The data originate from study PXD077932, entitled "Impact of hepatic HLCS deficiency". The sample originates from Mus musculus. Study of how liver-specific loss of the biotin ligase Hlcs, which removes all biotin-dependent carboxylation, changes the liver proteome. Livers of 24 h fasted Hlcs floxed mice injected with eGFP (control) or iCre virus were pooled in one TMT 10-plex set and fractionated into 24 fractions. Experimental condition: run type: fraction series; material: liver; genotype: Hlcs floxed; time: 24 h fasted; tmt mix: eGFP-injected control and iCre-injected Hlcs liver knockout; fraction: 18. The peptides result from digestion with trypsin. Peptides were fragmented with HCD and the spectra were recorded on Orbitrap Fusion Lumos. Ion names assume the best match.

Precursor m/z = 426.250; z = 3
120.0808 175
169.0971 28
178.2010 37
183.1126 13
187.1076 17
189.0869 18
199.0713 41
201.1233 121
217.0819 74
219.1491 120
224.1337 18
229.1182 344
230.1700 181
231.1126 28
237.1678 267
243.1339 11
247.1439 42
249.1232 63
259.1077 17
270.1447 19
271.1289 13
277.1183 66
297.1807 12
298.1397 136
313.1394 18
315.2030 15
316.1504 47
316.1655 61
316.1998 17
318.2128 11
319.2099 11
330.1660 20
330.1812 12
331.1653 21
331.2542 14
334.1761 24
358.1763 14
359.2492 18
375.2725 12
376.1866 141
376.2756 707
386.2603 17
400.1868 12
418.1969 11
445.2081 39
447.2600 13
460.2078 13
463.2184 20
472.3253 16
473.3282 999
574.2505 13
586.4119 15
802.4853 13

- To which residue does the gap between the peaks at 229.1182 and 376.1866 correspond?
  The residue matching the gap of 147.0684 is phenylalanine (F), residue mass 147.0684.

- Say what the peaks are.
  376.28 (y(1)+ +K[TMT6plex]); 473.33 (y(2)+ +P); 237.17 (y(2)++); 586.41 (y(3)+ +L); 802.49 (y(5)+ +SE); 229.12 (b(2)+ +VE); 376.19 (b(3)+ +F); 359.25 (y(1)-NH3+); 358.18 (b(3)-H2O+); 201.12 (a(2)+); 169.10 (VS-H2O internal); 187.11 (VS internal); 189.09 (SE-CO internal); 199.07 (SE-H2O internal); 217.08 (SE internal); 219.15 (FV-CO internal); 243.13 (EL internal); 247.14 (FV internal); 249.12 (EF-CO internal); 259.11 (EF-H2O internal); 277.12 (EF internal); 298.14 (VSE-H2O internal); 316.15 (VSE internal); 316.17 (FVS-H2O internal); 330.17 (SEL internal); 334.18 (FVS internal); 463.22 (EFVS internal); 120.08 (imm F); 230.17 (cleaved tag)

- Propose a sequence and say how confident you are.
  VEFVSELPK[TMT6plex]
How sure: 99%

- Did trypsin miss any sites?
  Missed cleavages: none.

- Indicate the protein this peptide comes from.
  Acyl-coenzyme A synthetase ACSM1, mitochondrial (Acsm1, Q91VA0), residues 546 to 554.